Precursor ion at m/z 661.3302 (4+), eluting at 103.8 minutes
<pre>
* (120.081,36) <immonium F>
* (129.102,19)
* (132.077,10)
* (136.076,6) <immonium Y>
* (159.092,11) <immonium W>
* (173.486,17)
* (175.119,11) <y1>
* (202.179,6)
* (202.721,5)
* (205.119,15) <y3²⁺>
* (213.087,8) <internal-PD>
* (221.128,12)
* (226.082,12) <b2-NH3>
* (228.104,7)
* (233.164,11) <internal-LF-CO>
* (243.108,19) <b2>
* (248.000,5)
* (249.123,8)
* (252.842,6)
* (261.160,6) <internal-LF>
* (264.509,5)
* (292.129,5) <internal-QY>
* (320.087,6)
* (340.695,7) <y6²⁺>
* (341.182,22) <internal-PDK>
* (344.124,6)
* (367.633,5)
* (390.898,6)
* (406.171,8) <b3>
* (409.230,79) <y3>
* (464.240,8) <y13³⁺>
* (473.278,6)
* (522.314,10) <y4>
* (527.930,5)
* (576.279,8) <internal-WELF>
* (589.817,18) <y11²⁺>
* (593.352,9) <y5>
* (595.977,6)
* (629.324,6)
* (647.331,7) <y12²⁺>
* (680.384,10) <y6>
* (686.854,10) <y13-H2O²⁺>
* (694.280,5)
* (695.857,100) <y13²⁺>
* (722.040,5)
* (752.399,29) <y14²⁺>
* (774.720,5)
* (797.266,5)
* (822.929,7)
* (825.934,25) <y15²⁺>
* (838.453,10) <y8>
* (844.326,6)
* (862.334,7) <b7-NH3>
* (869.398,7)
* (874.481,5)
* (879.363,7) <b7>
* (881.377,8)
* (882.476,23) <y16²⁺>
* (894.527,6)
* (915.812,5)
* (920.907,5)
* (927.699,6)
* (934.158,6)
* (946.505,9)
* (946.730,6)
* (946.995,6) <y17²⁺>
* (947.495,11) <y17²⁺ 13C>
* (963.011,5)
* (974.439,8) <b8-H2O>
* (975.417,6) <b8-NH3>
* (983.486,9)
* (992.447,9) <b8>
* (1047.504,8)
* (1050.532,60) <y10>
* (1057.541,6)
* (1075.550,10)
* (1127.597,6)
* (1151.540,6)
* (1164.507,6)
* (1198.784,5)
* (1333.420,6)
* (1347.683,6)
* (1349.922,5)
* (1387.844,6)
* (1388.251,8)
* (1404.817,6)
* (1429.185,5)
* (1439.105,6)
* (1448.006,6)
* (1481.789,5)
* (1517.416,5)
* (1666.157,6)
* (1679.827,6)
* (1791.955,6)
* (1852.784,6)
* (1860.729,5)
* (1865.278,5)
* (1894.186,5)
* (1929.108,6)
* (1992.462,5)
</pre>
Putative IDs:
1) NQYGTWELFLPDKPDGTSAIPHR (firm)
PTMs: none
Mass error: -0.3 ppm
Share of listed intensity explained: 60%
Source protein: 1,4-alpha-glucan branching enzyme (CHLRE_10g444700v5, A0A2K3DAR1)
Protein positions: 232-254
Species: Chlamydomonas reinhardtii
Observed mass: 2641.292 Da

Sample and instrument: Derived from Chlamydomonas reinhardtii. Protease used: trypsin. MS used: Orbitrap Fusion.